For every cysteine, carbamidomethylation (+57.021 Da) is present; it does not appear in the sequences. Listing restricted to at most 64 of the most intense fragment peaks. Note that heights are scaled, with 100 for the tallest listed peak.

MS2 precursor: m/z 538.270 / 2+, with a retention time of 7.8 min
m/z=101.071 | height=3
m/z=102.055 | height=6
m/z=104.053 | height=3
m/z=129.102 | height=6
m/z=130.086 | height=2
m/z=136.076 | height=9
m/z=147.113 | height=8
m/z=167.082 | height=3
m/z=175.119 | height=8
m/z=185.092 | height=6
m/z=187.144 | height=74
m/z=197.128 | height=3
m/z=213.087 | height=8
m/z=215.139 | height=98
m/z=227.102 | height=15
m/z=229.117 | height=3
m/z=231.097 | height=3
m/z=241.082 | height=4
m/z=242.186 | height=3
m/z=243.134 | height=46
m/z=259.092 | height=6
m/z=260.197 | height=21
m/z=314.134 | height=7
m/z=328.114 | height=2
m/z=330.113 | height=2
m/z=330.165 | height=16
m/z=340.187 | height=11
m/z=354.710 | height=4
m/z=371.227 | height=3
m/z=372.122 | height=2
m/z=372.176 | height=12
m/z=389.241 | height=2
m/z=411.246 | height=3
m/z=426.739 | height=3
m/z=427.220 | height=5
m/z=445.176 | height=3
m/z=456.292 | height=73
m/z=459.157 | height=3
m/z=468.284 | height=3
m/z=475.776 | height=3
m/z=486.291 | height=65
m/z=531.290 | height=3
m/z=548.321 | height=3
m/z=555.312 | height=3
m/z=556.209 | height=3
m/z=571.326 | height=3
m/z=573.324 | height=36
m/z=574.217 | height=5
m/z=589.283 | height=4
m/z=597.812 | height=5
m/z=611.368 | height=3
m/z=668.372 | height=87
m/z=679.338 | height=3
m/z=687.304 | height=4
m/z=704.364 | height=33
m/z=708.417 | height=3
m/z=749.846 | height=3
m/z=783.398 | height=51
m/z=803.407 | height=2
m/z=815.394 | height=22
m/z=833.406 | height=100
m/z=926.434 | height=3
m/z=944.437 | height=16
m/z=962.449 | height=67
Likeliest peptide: IEEMSPELK
Posterior probability: 0.99
Theoretical neutral mass: 1074.5267 Da | Intensity explained: 61% | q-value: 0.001 | Order not shown by the fragments: none
Fragment matches: 833.41 is y7 | 215.14 is a2 | 962.45 is y8 | 486.29 is y4 | 243.13 is b2 | 573.32 is y5 | 704.36 is y6 | 815.39 is y7-H2O | 260.20 is y2 | 944.44 is y8-H2O | 227.10 is internal PE | 372.18 is b3 | 340.19 is internal PEL | 147.11 is y1 | 314.13 is internal SPE | 129.10 is y1-H2O | 102.06 is imm E | 259.09 is internal EE | 185.09 is internal SP | 427.22 is internal SPEL | 241.08 is internal EE-H2O | 687.30 is b6 | 371.23 is y3-H2O | 104.05 is imm M | 555.31 is y5-H2O | 445.18 is internal EMSP | 468.28 is y4-H2O | 167.08 is internal SP-H2O | 242.19 is y2-H2O | 231.10 is internal EE-CO | 389.24 is y3 | 130.09 is y1-NH3

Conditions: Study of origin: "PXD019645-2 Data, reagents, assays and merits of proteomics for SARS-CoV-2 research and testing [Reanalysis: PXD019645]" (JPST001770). The proteins underwent trypsin digestion. The mass spectrometer was Orbitrap Fusion Lumos.